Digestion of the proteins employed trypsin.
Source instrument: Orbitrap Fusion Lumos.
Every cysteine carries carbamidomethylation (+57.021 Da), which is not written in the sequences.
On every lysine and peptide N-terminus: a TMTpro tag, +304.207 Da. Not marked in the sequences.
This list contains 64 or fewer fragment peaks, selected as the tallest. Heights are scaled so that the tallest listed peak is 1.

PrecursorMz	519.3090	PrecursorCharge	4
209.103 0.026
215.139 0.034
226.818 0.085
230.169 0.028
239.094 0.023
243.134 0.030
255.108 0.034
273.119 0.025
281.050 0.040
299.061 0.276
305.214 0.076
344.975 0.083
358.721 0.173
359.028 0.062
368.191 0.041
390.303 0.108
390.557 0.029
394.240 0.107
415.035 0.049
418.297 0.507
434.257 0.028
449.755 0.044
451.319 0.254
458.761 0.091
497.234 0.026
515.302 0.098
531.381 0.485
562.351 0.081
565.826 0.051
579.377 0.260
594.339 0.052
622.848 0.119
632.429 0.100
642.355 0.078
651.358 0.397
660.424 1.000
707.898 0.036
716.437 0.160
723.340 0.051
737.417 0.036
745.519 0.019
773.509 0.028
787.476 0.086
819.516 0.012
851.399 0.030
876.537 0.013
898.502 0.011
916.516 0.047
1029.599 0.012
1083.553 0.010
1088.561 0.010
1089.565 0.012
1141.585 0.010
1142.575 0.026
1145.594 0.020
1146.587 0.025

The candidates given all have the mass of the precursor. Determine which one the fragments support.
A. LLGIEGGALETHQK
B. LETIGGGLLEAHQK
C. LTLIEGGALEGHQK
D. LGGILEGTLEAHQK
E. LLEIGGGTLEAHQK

Choose E, LLEIGGGTLEAHQK. Matched b and y ions per candidate: 9 for A, 11 for B, 7 for C, 13 for D and 19 for E.

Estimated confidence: good
Fragment matches:
m/z 209.103: int. AH
m/z 215.139: int. TL
m/z 243.134: int. LE
m/z 273.119: int. GGGT
m/z 305.214: cleaved tag
m/z 358.721: y3^2
m/z 390.303: a1
m/z 394.240: y4^2
m/z 418.297: b1
m/z 449.755: y5-H2O^2
m/z 451.319: y1
m/z 458.761: y5^2
m/z 515.302: y6^2
m/z 531.381: b2
m/z 562.351: y2-NH3
m/z 565.826: y7^2
m/z 579.377: y2
m/z 594.339: y8^2
m/z 622.848: y9^2
m/z 632.429: a3
m/z 642.355: y10-H2O^2
m/z 651.358: y10^2
m/z 660.424: b3
m/z 707.898: y11^2
m/z 716.437: y3
m/z 773.509: b4
m/z 787.476: y4
m/z 898.502: y5-H2O
m/z 916.516: y5
m/z 1029.599: y6